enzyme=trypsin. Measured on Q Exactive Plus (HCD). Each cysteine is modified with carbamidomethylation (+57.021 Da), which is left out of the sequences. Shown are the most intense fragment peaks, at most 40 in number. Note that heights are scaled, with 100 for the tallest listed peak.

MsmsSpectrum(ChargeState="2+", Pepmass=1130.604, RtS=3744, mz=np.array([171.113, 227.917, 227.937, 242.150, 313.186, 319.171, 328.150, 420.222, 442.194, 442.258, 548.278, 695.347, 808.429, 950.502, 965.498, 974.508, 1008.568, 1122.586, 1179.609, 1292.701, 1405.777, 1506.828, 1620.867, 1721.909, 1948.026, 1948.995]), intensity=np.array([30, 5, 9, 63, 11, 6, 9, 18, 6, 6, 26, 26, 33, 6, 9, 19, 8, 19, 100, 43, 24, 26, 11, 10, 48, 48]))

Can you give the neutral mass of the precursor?
The value is 2259.193 Da, the product of (m/z − 1.00728) and 2.

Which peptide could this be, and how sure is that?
{"GLAAPETNTLIGNTVLFGATSGR": "very high"}

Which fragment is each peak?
[(1179.609, "y12"), (242.150, "b3"), (1948.026, "y19"), (1292.701, "y13"), (808.429, "y8"), (171.113, "b2"), (548.278, "y6"), (1506.828, "y15"), (695.347, "y7"), (1405.777, "y14"), (1122.586, "y11"), (974.508, "y19++"), (420.222, "y4"), (313.186, "b4"), (1620.867, "y16"), (1721.909, "y17"), (328.150, "internal PET"), (965.498, "y19-H2O++"), (442.194, "internal PETN"), (319.171, "y3")]

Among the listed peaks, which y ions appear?
y3, y4, y6, y7, y8, y11, y12, y13, y14, y15, y16, y17 and y19.